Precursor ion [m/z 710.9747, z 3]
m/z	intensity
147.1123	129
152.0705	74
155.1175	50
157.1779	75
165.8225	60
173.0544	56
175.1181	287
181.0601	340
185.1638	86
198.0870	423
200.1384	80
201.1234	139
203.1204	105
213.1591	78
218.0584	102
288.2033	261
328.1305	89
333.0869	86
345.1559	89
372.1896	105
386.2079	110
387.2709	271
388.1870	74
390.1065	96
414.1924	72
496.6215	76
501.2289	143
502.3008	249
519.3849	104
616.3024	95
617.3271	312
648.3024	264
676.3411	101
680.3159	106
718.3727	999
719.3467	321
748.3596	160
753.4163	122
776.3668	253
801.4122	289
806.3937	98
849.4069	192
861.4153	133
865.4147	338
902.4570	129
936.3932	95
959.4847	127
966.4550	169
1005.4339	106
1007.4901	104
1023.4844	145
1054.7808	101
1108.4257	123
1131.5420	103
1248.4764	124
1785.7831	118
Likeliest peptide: KQEDFAGC[Carbamidomethyl]GDGTM[Oxidation]TDDVIR
Confidence: 99%
Monoisotopic mass: 2129.8994 Da; Cleavages seen: 15 of 18; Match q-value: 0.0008; From protein: Formate acetyltransferase (pflB, E6MHQ6); Taxon: Pseudoramibacter alactolyticus; Neutral mass: 2129.902 Da
Peak assignments: {"y6": 718.3727, "y7": 865.4147, "b6": 719.3467, "y5": 617.3271, "y7-64": 801.4122, "y1": 175.1181, "y3": 387.2709, "b5": 648.3024, "y2": 288.2033, "b7": 776.3668, "y4": 502.3008, "y8": 966.4550, "y9": 1023.4844, "b4": 501.2289, "y8-64": 902.4570, "y9-64": 959.4847, "b12-18": 1248.4764, "b10": 1108.4257, "b3": 386.2079, "int GC[Carbamidomethyl]": 218.0584, "int GC[Carbamidomethyl]GD": 390.1065, "b8": 936.3932, "int VI-28": 185.1638, "int C[Carbamidomethyl]GD": 333.0869, "int VI": 213.1591, "int GD": 173.0544}

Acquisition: Species in the dataset: Anaerostipes caccae and Pseudoramibacter alactolyticus. Sample conditions: material: cells; time: mid-exponential phase. enzyme=trypsin. Measured on Q Exactive (HCD).